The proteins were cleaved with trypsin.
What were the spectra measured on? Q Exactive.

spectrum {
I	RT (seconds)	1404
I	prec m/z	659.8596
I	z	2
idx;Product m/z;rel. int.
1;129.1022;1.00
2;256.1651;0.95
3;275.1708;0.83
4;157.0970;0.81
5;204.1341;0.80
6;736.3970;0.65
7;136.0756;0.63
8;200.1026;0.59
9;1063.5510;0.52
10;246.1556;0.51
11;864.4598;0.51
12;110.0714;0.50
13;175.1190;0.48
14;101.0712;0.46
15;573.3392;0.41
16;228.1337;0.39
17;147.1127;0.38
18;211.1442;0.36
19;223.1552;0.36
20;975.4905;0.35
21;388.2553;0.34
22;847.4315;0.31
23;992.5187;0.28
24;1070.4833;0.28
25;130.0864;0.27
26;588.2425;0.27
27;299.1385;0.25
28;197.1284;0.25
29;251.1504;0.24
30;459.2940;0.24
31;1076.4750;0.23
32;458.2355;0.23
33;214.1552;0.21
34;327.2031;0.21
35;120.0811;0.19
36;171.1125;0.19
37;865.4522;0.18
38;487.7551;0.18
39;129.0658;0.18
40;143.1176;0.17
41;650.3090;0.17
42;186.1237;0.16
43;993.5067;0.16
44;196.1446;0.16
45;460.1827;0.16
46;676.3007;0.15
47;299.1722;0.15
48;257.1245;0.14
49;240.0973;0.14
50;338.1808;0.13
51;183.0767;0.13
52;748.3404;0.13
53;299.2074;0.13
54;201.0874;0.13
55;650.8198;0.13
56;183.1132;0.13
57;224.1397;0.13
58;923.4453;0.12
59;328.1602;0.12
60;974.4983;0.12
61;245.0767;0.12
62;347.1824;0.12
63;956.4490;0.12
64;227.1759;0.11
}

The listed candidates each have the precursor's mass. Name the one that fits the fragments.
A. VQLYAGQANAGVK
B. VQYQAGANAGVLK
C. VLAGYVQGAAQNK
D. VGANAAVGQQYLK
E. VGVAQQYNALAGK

E, that is, VGVAQQYNALAGK.

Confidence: very high, 99%
Fragment matches: 101.0712 immonium Q, 129.0658 int. AG, 129.1022 a(2), 130.0864 y(1)-NH3, 136.0756 immonium Y, 143.1176 int. VA-CO, 147.1127 y(1), 157.0970 b(2), 171.1125 int. VA, 186.1237 y(2)-H2O, 200.1026 int. AQ, 204.1341 y(2), 228.1337 int. GVA, 256.1651 b(3), 257.1245 int. QQ, 275.1708 y(3), 299.1722 int. VAQ, 299.2074 a(4), 327.2031 b(4), 328.1602 int. AQQ, 388.2553 y(4), 459.2940 y(5), 573.3392 y(6), 736.3970 y(7), 847.4315 y(8)-NH3, 864.4598 y(8), 975.4905 y(9)-NH3, 992.5187 y(9), 1063.5510 y(10)